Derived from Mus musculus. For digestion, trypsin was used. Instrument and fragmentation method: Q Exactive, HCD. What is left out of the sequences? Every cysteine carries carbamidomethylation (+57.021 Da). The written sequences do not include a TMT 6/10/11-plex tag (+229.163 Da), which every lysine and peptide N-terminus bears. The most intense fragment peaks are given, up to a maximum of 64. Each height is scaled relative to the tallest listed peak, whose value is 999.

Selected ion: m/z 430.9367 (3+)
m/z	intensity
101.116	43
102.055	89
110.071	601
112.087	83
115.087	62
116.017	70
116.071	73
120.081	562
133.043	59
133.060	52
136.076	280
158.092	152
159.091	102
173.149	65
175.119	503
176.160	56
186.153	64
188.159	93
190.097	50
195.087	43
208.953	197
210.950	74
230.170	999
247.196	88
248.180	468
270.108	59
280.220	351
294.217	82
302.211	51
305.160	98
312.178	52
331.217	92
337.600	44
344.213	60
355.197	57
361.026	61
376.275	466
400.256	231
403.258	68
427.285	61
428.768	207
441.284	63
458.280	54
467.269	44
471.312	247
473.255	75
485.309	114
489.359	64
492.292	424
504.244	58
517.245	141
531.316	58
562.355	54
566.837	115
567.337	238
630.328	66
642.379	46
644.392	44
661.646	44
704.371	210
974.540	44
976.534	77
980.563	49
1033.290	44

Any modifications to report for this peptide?
No reportable modification.

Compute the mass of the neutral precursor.
With 1.00728 as the proton mass, (m/z − 1.00728) × 3 = 1289.788 Da.

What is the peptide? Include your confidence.
KPDGLFR [98%]

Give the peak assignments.
m/z 175.12: y1
m/z 492.29: y4
m/z 704.37: y6
m/z 294.22: b1++
m/z 400.26: b3++
m/z 428.77: b4++
m/z 485.31: b5++
m/z 158.09: y1-NH3
m/z 305.16: y2-NH3
m/z 270.11: internal PDG
m/z 112.09: immonium R-NH3
m/z 120.08: immonium F
m/z 230.17: intact tag